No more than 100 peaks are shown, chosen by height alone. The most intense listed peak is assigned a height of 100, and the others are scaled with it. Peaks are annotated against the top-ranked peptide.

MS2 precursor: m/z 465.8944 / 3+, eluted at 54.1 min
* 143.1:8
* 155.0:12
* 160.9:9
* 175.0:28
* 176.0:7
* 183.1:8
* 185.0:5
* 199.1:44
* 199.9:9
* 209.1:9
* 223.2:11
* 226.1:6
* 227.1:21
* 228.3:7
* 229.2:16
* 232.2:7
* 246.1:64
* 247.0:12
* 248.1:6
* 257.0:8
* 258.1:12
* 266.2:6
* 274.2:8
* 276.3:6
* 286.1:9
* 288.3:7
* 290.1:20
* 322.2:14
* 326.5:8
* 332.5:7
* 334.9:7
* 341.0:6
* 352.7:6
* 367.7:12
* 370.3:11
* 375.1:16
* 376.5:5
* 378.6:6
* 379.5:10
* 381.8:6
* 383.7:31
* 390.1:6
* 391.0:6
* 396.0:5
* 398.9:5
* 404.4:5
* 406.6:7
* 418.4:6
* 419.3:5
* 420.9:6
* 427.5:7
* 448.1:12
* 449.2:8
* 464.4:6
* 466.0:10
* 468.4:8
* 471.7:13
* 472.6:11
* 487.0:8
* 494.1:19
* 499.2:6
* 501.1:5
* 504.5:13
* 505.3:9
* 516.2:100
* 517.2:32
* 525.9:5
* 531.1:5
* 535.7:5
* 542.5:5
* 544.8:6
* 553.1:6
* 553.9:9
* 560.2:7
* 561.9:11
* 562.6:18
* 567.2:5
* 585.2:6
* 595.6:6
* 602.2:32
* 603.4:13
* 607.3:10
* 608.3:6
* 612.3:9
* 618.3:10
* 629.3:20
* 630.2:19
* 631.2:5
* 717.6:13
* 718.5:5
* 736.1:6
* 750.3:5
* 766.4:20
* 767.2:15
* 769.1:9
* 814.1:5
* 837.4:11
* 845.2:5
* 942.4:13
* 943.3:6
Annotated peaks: 175.0 -> y1, 290.1 -> y2, 516.2 -> y4, 629.3 -> y5, 766.4 -> y6, 383.7 -> y6 2+, 837.4 -> y7, 504.5 -> y9 2+, 561.9 -> y10 2+, 618.3 -> y11 2+, 274.2 -> b2, 553.9 -> b10 2+, 499.2 -> y4-NH3, 602.2 -> b11-H2O 2+, 246.1 -> a2, 612.3 -> y5-NH3 or b6-H2O, 517.2 -> y4 isotope
Possible identities: {"C(cam)LDGLAHIPEDR": "99%"}
Formula: C58H94N18O20S
Precursor error: +0.1 ppm
Intensity explained: 37%
Backbone bonds with an ion: 9 of 11
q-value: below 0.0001
From protein: ABC transporter, ATP-binding protein (HMPREF0389_01013, D6GQN8)
Residues: 330-341
Protein's organism: Filifactor alocis
Measured neutral mass: 1394.661 Da

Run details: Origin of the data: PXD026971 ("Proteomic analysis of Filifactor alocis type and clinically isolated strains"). Taxon: Filifactor alocis. The sample: material: cells; medium: fastidious anaerobe agar; time: 3 days; extract: tryptic digest (PreOmics iST). Proteins were digested with trypsin. Fragmentation: HCD; instrument: Orbitrap Fusion. Expect fragment mass errors of up to 0.5 m/z.